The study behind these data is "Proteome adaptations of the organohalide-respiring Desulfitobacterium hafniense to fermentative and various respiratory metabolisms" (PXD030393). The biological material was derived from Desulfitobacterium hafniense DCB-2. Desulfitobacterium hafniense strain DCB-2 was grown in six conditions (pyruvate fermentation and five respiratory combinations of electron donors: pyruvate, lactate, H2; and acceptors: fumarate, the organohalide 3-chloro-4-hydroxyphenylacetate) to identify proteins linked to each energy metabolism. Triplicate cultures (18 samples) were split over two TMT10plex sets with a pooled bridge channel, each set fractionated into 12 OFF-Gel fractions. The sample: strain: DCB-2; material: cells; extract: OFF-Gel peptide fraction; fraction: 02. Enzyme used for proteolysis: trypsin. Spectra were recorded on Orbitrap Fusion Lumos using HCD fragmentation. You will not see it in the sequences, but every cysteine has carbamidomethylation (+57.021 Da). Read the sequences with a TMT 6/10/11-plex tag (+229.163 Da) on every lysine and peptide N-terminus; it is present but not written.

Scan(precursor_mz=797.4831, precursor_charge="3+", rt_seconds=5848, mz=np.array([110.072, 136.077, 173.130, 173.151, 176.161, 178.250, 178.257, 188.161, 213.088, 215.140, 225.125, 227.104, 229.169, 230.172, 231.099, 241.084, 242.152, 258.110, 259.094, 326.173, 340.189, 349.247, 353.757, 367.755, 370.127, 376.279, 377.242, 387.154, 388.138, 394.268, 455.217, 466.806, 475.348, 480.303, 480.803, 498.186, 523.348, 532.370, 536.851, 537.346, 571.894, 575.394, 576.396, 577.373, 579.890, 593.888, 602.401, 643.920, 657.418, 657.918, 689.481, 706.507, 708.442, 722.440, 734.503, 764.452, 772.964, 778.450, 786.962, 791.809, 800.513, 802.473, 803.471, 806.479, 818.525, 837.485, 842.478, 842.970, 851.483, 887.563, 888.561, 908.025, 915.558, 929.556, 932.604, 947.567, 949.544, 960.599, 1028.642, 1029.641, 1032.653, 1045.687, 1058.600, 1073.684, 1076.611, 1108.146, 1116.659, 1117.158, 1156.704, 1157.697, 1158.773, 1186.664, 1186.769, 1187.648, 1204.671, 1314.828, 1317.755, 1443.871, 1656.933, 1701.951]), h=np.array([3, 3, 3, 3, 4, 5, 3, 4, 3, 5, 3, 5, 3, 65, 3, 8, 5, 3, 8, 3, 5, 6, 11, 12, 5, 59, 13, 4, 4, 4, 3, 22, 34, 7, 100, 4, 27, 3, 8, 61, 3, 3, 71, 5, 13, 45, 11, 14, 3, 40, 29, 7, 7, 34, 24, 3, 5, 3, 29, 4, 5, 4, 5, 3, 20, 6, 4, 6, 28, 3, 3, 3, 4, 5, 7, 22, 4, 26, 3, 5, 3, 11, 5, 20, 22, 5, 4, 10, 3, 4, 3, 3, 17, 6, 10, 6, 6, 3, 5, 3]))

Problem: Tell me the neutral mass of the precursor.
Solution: Evaluating 3 × (m/z − 1.00728) gives 2389.427 Da.

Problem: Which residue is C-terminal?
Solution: K, that is, lysine.

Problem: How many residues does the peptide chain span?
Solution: 14 residues long.

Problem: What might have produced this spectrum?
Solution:
1. FKPEILQEEEITVK (99%)

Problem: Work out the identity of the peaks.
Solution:
m/z 215.140: internal IT
m/z 227.104: internal PE
m/z 230.172: intact tag
m/z 231.099: internal EE-CO
m/z 241.084: internal EE-H2O
m/z 242.152: internal LQ
m/z 258.110: internal QE
m/z 259.094: internal EE
m/z 340.189: internal PEI
m/z 349.247: a1
m/z 367.755: b2²⁺
m/z 370.127: internal EEE-H2O
m/z 376.279: y1
m/z 377.242: b1
m/z 387.154: internal QEE
m/z 388.138: internal EEE
m/z 475.348: y2
m/z 480.803: b4²⁺
m/z 537.346: b5²⁺
m/z 576.396: y3
m/z 593.888: b6²⁺
m/z 657.918: b7²⁺
m/z 689.481: y4
m/z 706.507: a2
m/z 722.440: b8²⁺
m/z 734.503: b2
m/z 778.450: b9-NH3²⁺
m/z 786.962: b9²⁺
m/z 791.809: prec-NH3³⁺
m/z 800.513: y5-H2O
m/z 818.525: y5
m/z 842.478: b10-H2O²⁺
m/z 842.970: b10-NH3²⁺
m/z 851.483: b10²⁺
m/z 908.025: b11²⁺
m/z 929.556: y6-H2O
m/z 932.604: a4
m/z 947.567: y6
m/z 949.544: b12-H2O²⁺
m/z 960.599: b4
m/z 1045.687: a5
m/z 1058.600: y7-H2O
m/z 1073.684: b5
m/z 1076.611: y7
m/z 1158.773: a6
m/z 1186.664: y8-H2O
m/z 1186.769: b6
m/z 1187.648: y8-NH3
m/z 1204.671: y8
m/z 1314.828: b7
m/z 1317.755: y9
m/z 1443.871: b8
m/z 1656.933: y12
m/z 1701.951: b10

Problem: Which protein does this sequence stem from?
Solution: 4Fe-4S ferredoxin iron-sulfur binding domain protein (Dhaf_1983, B8FRA8), residues 44 to 57.

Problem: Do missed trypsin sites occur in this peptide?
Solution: There are none.

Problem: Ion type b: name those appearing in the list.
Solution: b1, b2, b4, b5, b6, b7, b8, b9, b10 and b11.